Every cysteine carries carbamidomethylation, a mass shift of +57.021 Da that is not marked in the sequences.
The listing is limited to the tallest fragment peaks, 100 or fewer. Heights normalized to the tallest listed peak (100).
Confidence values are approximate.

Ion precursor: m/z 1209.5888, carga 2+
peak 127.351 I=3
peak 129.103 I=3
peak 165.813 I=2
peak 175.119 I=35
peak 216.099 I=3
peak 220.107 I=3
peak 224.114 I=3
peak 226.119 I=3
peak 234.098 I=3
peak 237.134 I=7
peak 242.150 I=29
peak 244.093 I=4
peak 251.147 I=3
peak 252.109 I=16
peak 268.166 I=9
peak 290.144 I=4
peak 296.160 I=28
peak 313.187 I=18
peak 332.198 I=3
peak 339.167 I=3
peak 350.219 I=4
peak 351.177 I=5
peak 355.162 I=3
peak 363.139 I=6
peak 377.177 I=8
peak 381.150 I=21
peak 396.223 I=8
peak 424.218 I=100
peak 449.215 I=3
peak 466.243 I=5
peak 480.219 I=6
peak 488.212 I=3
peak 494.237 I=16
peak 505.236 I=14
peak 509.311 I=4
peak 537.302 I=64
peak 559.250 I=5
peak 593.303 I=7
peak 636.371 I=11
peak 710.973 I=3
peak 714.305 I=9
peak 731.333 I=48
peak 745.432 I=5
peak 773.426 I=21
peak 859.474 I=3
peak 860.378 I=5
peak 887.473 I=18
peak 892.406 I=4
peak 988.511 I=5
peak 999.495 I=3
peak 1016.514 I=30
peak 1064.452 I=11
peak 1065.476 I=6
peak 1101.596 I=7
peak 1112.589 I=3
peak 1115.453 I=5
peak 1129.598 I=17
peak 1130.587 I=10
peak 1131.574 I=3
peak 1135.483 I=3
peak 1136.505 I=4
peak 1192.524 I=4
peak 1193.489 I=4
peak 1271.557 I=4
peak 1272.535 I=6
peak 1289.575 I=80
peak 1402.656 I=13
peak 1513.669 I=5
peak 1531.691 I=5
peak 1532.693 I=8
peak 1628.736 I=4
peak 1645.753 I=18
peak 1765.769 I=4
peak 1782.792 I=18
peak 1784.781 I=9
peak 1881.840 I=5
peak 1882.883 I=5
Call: (pyro)-QALQLVHNELPGAGFEPEQSDR
ID confidence: 0.99
Close rivals: none
Modified residues: cyclisation to pyroglutamate on the N-terminus
Calculated monoisotopic mass: 2417.1612 Da
Error: +0.8 ppm
Bonds covered: 16 of 21
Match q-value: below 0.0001
Residues whose order the peaks leave open: Q1-L3, G12-A13, G14-F15, P17-E18
Ions assigned: {"175.119": "y1", "216.099": "internal QS", "224.114": "internal HN-CO", "226.119": "internal PGA", "237.134": "internal VH", "242.150": "internal LQ", "244.093": "internal NE", "252.109": "internal HN", "268.166": "a3", "290.144": "y2", "296.160": "b3", "313.187": "internal ALQ", "350.219": "internal LVH", "351.177": "internal VHN", "355.162": "internal PEQ", "363.139": "internal HNE-H2O", "377.177": "y3", "381.150": "internal HNE", "396.223": "a4", "424.218": "b4", "480.219": "internal VHNE", "488.212": "y4-NH3", "494.237": "internal HNEL", "505.236": "y4", "537.302": "b5", "559.250": "internal PGAGFE", "636.371": "b6", "714.305": "y6-NH3", "731.333": "y6", "745.432": "a7", "773.426": "b7", "859.474": "a8", "860.378": "y7", "887.473": "b8", "999.495": "b9-NH3", "1016.514": "b9", "1064.452": "y9", "1101.596": "a10", "1129.598": "b10", "1192.524": "y11", "1271.557": "y12-H2O", "1272.535": "y12-NH3", "1289.575": "y12", "1402.656": "y13", "1531.691": "y14", "1532.693": "y14 M+1", "1645.753": "y15", "1765.769": "y16-NH3", "1782.792": "y16"}

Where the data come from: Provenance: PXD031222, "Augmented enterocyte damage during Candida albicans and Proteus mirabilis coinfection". The study's record names Candida albicans and Proteus mirabilis HI4320. The sample: strain: HI4320; medium: KBM cell culture medium; treatment: none (unconditioned medium); time: 5 h. The digesting enzyme was trypsin. Note that the instrument was Q Exactive HF.